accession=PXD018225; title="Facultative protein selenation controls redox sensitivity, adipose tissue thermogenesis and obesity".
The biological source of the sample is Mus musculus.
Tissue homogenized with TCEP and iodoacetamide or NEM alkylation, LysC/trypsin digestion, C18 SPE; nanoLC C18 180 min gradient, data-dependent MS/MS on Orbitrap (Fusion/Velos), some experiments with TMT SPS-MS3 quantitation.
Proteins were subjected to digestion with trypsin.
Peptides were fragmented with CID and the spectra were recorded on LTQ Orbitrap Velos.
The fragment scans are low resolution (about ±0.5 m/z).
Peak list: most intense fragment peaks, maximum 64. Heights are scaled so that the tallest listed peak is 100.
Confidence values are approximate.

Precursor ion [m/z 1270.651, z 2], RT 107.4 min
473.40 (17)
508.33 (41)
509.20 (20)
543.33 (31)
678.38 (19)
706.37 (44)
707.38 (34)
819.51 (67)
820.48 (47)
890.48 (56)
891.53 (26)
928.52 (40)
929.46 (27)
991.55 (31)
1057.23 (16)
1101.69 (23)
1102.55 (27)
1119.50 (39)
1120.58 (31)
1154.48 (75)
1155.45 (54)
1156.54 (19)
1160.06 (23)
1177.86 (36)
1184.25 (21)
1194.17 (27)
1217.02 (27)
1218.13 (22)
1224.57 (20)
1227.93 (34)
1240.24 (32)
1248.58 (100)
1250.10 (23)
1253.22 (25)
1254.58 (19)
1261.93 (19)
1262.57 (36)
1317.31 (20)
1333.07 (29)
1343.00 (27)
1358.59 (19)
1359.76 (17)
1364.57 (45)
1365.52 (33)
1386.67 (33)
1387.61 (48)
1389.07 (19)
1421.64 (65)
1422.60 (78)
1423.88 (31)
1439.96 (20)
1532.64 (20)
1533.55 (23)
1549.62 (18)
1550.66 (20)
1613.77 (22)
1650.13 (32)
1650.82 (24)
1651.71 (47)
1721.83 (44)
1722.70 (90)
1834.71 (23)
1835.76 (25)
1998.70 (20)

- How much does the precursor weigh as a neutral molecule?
  Multiplying (m/z − 1.00728) by 2 gives a neutral mass of 2539.287 Da.

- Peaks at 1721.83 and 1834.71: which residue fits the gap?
  The gap equals 112.88 and corresponds to leucine or isoleucine (L/I), which has a residue mass of 113.08.

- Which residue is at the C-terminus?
  R (arginine).

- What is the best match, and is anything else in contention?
  [TMT6plex]-QNAYIATQGPLPETFGDFWR
Reliability: secure

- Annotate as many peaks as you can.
  508.33  y3
543.33  b3
678.38  a4
706.37  b4
819.51  b5
890.48  b6
891.53  b6 M+1
928.52  y7
929.46  y7 M+1
991.55  b7
1057.23  y8
1101.69  b8-H2O
1102.55  b8-NH3
1119.50  b8
1120.58  b8 M+1
1154.48  y9
1155.45  y9 M+1
1261.93  parent-H2O++
1262.57  parent-NH3++
1364.57  y11
1365.52  y11 M+1
1386.67  b11
1421.64  y12
1532.64  y13-NH3
1533.55  y13-NH3 M+1
1549.62  y13
1550.66  y13 M+1
1650.82  y14
1721.83  y15
1834.71  y16
1835.76  y16 M+1

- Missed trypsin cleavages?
  No.